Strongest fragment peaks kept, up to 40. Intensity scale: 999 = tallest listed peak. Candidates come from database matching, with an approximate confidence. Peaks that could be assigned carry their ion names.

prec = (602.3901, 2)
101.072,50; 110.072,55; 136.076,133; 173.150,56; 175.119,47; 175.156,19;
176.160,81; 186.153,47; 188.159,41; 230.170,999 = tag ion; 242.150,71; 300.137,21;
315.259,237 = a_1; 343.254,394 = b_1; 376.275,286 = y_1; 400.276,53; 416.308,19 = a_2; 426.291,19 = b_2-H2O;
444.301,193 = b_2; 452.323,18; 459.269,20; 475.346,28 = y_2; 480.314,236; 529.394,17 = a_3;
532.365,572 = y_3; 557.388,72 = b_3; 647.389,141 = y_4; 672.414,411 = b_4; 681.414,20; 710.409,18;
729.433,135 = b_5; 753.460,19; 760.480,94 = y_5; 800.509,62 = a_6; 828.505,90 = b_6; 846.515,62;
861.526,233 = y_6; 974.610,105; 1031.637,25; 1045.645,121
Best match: (tmt)-LTLDGVK(tmt) - near certain, 99%
Calculated monoisotopic mass: 1202.7640 Da
Cleavages seen: 6 of 6
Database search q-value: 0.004
Protein: ATP-citrate synthase (ACLY, P53396)
Protein positions: 76-82
Protein's organism: Homo sapiens
Observed mass: 1202.766 Da
Specificity: one end was not made by the enzyme
Order not shown by the fragments: none

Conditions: Derived from Homo sapiens. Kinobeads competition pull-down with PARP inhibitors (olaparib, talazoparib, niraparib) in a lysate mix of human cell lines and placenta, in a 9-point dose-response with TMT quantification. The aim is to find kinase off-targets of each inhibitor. Sample conditions: material: lysate mix of HEK293, K-562, HepG2 cells and placenta; method: kinobeads pull-down, TMT labelled. Protein cleavage by trypsin.